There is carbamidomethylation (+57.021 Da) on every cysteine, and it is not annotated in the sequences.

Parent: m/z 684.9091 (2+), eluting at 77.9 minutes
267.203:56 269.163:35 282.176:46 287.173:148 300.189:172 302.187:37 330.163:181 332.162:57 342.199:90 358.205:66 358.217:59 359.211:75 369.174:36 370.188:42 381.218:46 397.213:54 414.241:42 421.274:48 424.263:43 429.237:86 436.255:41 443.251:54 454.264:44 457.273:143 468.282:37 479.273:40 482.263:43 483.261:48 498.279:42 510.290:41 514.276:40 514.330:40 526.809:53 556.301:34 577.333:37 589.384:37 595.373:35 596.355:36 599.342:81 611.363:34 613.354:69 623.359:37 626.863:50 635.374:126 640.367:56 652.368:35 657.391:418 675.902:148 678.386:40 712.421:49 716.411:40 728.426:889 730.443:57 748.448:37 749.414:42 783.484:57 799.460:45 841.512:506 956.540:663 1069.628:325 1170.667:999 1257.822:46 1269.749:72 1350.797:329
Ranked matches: {"VVTLDLASLVAGT(-h2o)K": "strong"}
Error: +0.9 ppm
Explained intensity: 72%
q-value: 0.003
Residues the ladder does not order: G12-K14
Fragment annotation:
* 1170.67 = y12
* 728.43 = y8
* 956.54 = y10
* 841.51 = y9
* 657.39 = y7
* 1069.63 = y11
* 330.16 = int TLD
* 300.19 = b3
* 287.17 = y3
* 675.90 = precursor-H2O++
* 457.27 = y5
* 635.37 = y13++
* 342.20 = int LDL
* 1269.75 = y13
* 358.21 = y4
* 640.37 = y7-NH3
* 443.25 = int TLDL
* 526.81 = y11-NH3++
* 626.86 = y13-NH3++
* 712.42 = b7
* 282.18 = b3-H2O
* 799.46 = b8
* 510.29 = b5-H2O
* 577.33 = y12-NH3++
* 269.16 = y3-H2O

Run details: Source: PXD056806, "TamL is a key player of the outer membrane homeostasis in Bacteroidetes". Taxon: Flavobacterium johnsoniae. Recorded for this sample: medium: CYE medium. Peptides were generated by digestion with trypsin. Measurements were performed with timsTOF Pro as the instrument.